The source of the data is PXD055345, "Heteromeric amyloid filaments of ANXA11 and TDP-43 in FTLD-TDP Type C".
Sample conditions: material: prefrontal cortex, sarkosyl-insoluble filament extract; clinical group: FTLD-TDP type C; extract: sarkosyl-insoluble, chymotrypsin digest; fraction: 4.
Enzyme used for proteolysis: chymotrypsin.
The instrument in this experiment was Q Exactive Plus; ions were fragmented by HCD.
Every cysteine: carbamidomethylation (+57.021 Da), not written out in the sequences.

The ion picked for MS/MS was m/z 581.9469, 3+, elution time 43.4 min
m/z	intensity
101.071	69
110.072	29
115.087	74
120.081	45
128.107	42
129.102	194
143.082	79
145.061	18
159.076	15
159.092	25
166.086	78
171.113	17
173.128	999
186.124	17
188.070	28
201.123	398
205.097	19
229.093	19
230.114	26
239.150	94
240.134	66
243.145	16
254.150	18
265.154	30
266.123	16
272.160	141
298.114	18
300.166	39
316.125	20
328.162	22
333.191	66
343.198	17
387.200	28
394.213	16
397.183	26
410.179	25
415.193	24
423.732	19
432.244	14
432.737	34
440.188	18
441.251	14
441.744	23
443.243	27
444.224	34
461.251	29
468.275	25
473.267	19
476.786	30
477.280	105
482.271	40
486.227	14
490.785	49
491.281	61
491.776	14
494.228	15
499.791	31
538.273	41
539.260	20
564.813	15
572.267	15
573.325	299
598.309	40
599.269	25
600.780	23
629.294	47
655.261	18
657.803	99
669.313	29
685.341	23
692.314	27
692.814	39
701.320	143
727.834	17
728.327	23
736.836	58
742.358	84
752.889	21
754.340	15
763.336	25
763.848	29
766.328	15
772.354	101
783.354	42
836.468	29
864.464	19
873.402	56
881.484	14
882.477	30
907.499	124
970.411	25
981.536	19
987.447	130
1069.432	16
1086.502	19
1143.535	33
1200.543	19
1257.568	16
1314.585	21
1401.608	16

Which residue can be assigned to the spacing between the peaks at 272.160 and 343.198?
The step is 71.038; alanine (A) has residue mass 71.037 and matches it.

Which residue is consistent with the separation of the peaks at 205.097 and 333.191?
Spacing 128.094 -> lysine (K), residue mass 128.095.

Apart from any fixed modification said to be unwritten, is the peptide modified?
No.

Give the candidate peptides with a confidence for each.
TVAASGGGGVNMGSHQKW 99%

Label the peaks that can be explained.
  173.128 a2
  201.123 b2
  701.320 y14 2+
  272.160 b3
  987.447 y8
  772.354 y16 2+
  657.803 y13 2+
  742.358 y6
  143.082 AA internal
  115.087 AA-CO internal
  101.071 imm(Q)
  333.191 y2
  736.836 y15 2+
  873.402 y7
  629.294 y12 2+
  598.309 y4
  692.814 y14-NH3 2+
  444.224 y3-NH3
  1143.535 y10
  461.251 y3
  110.072 imm(H)
  763.848 y16-NH3 2+
  443.243 y3-H2O
  692.314 y14-H2O 2+
  230.114 AAS internal
  970.411 y8-NH3
  410.179 GSHQ internal
  159.092 imm(W)
  728.327 y15-NH3 2+
  685.341 y5
  600.780 y11 2+
  328.162 GGVN internal
  1314.585 y13
  1200.543 y11
  205.097 y1
  229.093 GGGG internal
  1086.502 y9
  145.061 SG internal
  254.150 b3-H2O
  171.113 VA internal
  727.834 y15-H2O 2+
  343.198 b4
  1257.568 y12
  266.123 HQ internal
  159.076 AS internal
  494.228 y8 2+
  572.267 y10 2+

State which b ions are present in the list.
b2, b3 and b4.

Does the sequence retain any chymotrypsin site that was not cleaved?
No, none.